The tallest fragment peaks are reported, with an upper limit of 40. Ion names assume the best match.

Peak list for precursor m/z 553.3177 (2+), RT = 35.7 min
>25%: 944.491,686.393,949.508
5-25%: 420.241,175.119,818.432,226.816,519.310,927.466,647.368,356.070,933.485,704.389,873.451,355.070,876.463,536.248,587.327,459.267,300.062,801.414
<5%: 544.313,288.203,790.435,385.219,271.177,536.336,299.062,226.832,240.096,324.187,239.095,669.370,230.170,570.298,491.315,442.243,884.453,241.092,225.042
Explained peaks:
- y1, 175.12
- y2, 288.20
- y4, 459.27
- y5, 587.33
- y6, 686.39
- b1, 420.24
- b2, 519.31
- b3, 647.37
- b4, 704.39
- b5, 818.43
- y2-NH3, 271.18
- y3-NH3, 385.22
- y4-NH3, 442.24
- y5-NH3, 570.30
- y6-NH3, 669.37
- a2, 491.32
- a5, 790.44
- parent-H2O(2+), 544.31
Candidate sequences: {"[+304.2071]-DVQGNLR": "almost certain, 99%"}
Modified residues: a TMTpro tag on the N-terminus
Molecular formula: C40[13C]7H81N13[15N]2O15
Share of listed intensity explained: 45%
Cleavages seen: 6 of 6
Stretches of unproven order: none

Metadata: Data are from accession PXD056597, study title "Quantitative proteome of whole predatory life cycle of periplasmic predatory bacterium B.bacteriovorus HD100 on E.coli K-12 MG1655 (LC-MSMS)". Taxon: Bdellovibrio bacteriovorus HD100. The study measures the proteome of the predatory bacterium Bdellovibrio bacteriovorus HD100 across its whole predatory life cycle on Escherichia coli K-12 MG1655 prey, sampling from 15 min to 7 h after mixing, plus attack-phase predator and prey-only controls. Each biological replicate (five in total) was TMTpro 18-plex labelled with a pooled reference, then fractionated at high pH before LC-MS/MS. Conditions of this sample: strain: HD100 and K-12 MG1655; material: cell pellet; genotype: wild type; medium: Ca/HEPES buffer. Protein cleavage by trypsin. The instrument used was Orbitrap Fusion Lumos.